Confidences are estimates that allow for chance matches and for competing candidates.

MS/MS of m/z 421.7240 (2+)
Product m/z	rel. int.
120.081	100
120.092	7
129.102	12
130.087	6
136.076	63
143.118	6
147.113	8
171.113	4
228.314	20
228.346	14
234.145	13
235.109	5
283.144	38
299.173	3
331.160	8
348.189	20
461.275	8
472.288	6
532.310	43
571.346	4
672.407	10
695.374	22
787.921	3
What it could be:
1. FYALNSK, 0.99
Formula: C40H59N9O11 | Monoisotopic mass: 841.4334 Da | Residues the ladder does not order: none
Annotated peaks: 147.113 = y1 | 234.145 = y2 | 348.189 = y3 | 461.275 = y4 | 532.310 = y5 | 695.374 = y6 | 129.102 = y1-H2O | 130.087 = y1-NH3 | 331.160 = y3-NH3 | 283.144 = a2 | 235.109 = int YA | 299.173 = int ALN | 120.081 = imm. F | 136.076 = imm. Y

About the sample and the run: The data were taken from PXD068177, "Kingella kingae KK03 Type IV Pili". Taxon: Kingella kingae PYKK081. Peptides were generated by digestion with trypsin. MS instrument: Orbitrap Exploris 480.